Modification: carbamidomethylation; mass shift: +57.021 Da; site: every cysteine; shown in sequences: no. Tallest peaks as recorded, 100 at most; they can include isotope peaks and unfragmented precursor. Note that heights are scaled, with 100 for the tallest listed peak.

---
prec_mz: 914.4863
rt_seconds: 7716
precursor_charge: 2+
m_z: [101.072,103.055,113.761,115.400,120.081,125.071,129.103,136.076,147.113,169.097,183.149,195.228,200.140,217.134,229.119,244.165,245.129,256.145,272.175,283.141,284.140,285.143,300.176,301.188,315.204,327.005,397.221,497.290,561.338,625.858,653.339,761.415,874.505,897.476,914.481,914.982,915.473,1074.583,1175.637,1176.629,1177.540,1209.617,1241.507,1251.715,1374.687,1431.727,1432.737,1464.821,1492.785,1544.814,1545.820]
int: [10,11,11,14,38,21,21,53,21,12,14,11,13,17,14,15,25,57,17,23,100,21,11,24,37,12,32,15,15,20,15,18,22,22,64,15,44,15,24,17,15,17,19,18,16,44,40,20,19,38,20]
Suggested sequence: PWLGAQTAEIAEFLGPK
Est. probability: 99%
Could also be: none
Modifications: none
Chemical formula: C86H130N20O24
Theoretical neutral mass: 1826.9567 Da
Matched intensity: 55%
Backbone bonds with an ion: 10 of 16
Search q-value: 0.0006
Matched peaks:
- 284.140: b2
- 914.481: p^2
- 256.145: a2
- 1431.727: y14
- 1432.737: y14 13C
- 120.081: imm(F)
- 1544.814: y15
- 397.221: b3
- 301.188: y3
- 1175.637: y11
- 874.505: y8
- 285.143: b2 13C
- 147.113: y1
- 129.103: y1-H2O
- 1545.820: y15 13C
- 761.415: y7
- 914.982: p^2 13C
- 653.339: b6
- 1074.583: y10
- 244.165: y2
- 561.338: y5
- 101.072: imm(Q)

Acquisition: The enzyme used for digestion was trypsin. The peptide ions were fragmented by HCD.